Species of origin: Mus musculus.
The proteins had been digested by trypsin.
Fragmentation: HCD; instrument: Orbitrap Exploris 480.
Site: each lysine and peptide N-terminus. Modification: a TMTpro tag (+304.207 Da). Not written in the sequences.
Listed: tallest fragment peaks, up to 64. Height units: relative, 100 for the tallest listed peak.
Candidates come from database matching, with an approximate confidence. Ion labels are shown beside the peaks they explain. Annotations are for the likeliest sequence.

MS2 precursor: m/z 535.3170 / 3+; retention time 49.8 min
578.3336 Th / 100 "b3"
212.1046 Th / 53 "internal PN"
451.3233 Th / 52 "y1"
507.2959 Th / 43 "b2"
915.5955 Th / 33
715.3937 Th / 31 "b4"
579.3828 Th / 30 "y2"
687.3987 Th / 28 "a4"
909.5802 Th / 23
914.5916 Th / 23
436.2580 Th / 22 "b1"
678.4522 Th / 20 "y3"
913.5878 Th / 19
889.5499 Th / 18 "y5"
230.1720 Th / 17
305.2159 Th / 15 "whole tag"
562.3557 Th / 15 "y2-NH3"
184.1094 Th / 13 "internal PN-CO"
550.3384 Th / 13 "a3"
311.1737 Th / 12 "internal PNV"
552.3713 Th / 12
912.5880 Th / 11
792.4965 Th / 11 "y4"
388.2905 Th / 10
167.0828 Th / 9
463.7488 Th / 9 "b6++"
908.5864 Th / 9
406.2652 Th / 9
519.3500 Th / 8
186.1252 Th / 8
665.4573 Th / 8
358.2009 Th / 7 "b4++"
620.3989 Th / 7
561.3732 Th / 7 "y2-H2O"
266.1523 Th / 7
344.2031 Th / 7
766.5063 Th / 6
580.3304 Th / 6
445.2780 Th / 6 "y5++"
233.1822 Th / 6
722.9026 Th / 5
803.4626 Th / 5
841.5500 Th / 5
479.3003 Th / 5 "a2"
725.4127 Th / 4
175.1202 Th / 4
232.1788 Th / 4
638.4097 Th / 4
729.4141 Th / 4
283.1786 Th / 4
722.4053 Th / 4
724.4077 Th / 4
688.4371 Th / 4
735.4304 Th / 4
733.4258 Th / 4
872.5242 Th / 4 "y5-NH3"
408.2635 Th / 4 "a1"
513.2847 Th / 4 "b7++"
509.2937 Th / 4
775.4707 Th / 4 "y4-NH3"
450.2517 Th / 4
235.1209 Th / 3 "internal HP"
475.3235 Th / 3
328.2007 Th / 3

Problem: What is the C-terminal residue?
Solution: Lysine (K).

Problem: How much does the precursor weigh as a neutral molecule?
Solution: Result 1602.929 Da; calc: (m/z − 1.00728) × 3.

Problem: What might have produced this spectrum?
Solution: MAAHPNVQK
Estimated confidence: 0.99
Alternative assignments: none in contention